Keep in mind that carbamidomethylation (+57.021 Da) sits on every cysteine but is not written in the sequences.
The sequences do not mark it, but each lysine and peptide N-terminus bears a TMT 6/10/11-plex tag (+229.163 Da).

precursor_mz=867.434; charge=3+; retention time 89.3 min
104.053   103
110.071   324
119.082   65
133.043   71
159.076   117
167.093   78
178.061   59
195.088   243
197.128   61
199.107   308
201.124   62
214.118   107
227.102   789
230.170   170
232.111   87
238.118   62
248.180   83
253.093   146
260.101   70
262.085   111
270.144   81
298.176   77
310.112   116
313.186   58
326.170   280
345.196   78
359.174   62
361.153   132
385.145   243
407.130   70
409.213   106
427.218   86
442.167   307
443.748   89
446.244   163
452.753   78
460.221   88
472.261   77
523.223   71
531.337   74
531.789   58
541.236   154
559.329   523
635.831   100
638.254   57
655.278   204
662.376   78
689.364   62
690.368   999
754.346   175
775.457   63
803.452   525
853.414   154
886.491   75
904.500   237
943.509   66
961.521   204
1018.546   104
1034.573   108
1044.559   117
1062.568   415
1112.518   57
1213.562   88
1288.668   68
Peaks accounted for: {"385.145": "y3", "442.167": "y4", "541.236": "y5", "655.278": "y6", "754.346": "y7", "853.414": "y8", "1112.518": "y10", "1213.562": "y11", "345.196": "b1", "446.244": "b2", "559.329": "b3", "690.368": "b4", "803.452": "b5", "904.500": "b6", "961.521": "b7", "1062.568": "b8", "1288.668": "b10", "523.223": "y5-H2O", "638.254": "y6-NH3", "886.491": "b6-H2O", "943.509": "b7-H2O", "1044.559": "b8-H2O", "531.337": "a3", "662.376": "a4", "775.457": "a5", "1034.573": "a8", "159.076": "int(TG)", "167.093": "int(GH-CO)", "195.088": "int(GH)", "199.107": "int(TP)", "201.124": "int(VT)", "214.118": "int(VN)", "227.102": "int(PE)", "253.093": "int(HD)", "262.085": "int(TC)", "310.112": "int(GHD)", "313.186": "int(VVN)", "326.170": "int(PEV)", "359.174": "int(CVV)", "361.153": "int(VTC)", "427.218": "int(TPEV)", "460.221": "int(VTCV)", "104.053": "imm M", "110.071": "imm H", "133.043": "imm C(cam)", "230.170": "whole tag"}
Putative peptide: DTLMITGTPEVTCVVVNVGHDN
Estimated probability: 0.99
Also possible: none close
Mods: only the fixed ones
Formula: C107[13C]4H183N28[15N]O38S2
Monoisotopic mass: 2599.2825 Da
Bond coverage: 17 of 21
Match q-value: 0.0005
Peptide ends: one end was not made by the enzyme
Stretches of unproven order: P9-E10, C13-V14, H20-N22

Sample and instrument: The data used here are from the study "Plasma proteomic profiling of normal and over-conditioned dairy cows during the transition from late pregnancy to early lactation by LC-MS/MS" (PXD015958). Sample: Bos taurus. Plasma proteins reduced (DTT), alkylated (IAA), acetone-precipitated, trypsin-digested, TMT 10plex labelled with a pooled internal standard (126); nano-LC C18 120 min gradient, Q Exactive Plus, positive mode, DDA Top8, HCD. Conditions of this sample: strain: Holstein; material: blood plasma. Proteins were proteolysed with trypsin. Data acquired on Q Exactive Plus.